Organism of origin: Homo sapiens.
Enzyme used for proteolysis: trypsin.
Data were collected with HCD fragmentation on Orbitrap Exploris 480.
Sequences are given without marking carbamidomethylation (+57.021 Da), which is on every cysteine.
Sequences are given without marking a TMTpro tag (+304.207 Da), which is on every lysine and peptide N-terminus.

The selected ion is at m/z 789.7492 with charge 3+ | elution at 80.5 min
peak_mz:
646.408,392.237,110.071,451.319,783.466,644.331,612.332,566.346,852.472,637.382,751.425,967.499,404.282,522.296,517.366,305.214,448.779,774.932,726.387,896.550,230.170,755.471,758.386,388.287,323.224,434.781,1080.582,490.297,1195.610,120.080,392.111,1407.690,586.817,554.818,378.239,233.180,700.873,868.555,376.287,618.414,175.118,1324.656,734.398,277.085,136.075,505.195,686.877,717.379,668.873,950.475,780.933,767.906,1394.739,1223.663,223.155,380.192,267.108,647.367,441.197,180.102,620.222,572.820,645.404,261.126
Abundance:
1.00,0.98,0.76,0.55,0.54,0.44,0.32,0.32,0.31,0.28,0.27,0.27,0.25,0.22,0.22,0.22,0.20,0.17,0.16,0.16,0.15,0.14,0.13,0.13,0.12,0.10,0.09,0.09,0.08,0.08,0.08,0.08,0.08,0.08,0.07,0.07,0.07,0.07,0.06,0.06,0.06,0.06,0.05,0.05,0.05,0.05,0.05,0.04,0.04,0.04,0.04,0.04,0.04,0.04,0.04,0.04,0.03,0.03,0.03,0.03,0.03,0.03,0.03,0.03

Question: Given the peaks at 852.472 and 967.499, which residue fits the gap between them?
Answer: Observed difference: 115.027. Matching residue: aspartate (D). Residue mass: 115.027.

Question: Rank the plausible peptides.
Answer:
- VIEHIM(+15.99)EDLDTNADK (99%)

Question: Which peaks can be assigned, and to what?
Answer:
* 110.07 = immonium H
* 261.13 = int. IM(+15.99)
* 267.11 = int. EH
* 277.09 = int. M(+15.99)E
* 305.21 = intact tag
* 376.29 = a1
* 380.19 = int. IEH
* 392.11 = int. M(+15.99)ED
* 392.24 = b4++
* 404.28 = b1
* 448.78 = b5++
* 451.32 = y1
* 505.20 = int. IM(+15.99)ED
* 517.37 = b2
* 522.30 = b6++
* 566.35 = y2
* 586.82 = b7++
* 618.41 = a3
* 637.38 = y3
* 644.33 = b8++
* 646.41 = b3
* 700.87 = b9++
* 734.40 = y4-NH3
* 751.43 = y4
* 755.47 = a4
* 758.39 = b10++
* 783.47 = b4
* 852.47 = y5
* 868.56 = a5
* 896.55 = b5
* 950.48 = y6-NH3
* 967.50 = y6
* 1080.58 = y7
* 1195.61 = y8
* 1223.66 = b8-CH4SO
* 1324.66 = y9
* 1407.69 = y10-CH4SO